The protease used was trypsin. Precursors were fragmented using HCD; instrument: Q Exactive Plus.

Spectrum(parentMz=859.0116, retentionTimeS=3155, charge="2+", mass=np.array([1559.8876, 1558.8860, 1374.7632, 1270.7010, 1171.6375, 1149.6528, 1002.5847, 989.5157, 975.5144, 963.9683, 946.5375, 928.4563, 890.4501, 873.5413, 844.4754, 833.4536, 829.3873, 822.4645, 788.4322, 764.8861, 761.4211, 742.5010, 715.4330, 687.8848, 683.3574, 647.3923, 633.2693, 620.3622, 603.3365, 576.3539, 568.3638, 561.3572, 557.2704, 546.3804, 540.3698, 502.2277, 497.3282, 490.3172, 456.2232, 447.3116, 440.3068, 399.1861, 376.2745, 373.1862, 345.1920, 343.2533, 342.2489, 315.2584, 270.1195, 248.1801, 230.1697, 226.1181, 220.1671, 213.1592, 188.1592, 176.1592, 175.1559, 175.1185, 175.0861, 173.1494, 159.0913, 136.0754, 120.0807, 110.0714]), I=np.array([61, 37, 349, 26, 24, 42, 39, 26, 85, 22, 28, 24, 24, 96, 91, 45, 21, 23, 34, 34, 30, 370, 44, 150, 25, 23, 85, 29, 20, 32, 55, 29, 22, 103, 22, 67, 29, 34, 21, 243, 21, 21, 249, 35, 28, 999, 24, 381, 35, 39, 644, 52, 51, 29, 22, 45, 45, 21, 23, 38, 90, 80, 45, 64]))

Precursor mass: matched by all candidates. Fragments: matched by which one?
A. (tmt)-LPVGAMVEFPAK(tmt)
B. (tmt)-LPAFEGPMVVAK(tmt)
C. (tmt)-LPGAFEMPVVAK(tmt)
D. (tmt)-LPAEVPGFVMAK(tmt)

(tmt)-LPGAFEMPVVAK(tmt), option C. For the b and y ions, the match counts are 7 for A, 11 for B, 18 for C and 7 for D.

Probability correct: 0.99
Marked peaks: 376.27 y1 | 447.31 y2 | 546.38 y3 | 742.50 y5 | 873.54 y6 | 1002.58 y7 | 1149.65 y8 | 1374.76 y11 | 687.88 y11^2 | 343.25 b1 | 440.31 b2 | 497.33 b3 | 568.36 b4 | 715.43 b5 | 844.48 b6 | 975.51 b7 | 1171.64 b9 | 1270.70 b10 | 315.26 a1 | 540.37 a4 | 226.12 int. PGA | 373.19 int. PGAF | 502.23 int. PGAFE | 633.27 int. PGAFEM | 120.08 imm F | 230.17 whole tag